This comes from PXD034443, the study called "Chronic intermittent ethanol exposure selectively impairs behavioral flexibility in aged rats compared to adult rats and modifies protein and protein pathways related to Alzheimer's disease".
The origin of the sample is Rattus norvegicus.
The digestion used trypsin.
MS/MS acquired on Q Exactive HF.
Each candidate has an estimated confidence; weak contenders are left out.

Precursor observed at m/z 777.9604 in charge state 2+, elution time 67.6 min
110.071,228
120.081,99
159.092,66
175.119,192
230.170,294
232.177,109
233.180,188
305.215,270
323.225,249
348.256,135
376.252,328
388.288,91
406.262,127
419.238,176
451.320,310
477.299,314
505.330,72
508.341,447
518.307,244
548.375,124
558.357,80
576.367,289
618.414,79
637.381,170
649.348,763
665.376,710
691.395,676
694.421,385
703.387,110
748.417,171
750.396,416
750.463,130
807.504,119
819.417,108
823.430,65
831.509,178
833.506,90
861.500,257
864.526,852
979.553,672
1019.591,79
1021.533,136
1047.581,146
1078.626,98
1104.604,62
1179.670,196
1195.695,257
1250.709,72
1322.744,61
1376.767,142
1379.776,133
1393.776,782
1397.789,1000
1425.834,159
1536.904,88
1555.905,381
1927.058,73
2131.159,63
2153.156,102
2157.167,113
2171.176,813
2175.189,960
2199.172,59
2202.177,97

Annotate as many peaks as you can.
y1 (451.320), y2 (508.341), y3 (694.421), y4 (807.504), y5 (864.526), y6 (979.553), y7 (1078.626), y8 (1179.670), b1 (376.252), b2 (477.299), b3 (576.367), b4 (691.395), b5 (748.417), b6 (861.500), b7 (1047.581), b8 (1104.604), b3-H2O (558.357), a1 (348.256), a3 (548.375), a6 (833.506), a7 (1019.591), W immonium (159.092), tag ion (305.215)

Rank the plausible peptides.
(tmtpro)-ATVN(deam)GLWGK(tmtpro) 99%

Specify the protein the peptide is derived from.
Globin a1 (Hbb-b1, Q62669), residues 10 to 18; the same sequence is also encoded elsewhere (other genes: 2).

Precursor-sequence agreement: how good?
Theory gives m/z 777.9604; the error is then 0.0 ppm.

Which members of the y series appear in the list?
y1, y2, y3, y4, y5, y6, y7 and y8.

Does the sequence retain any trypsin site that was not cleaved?
There are none.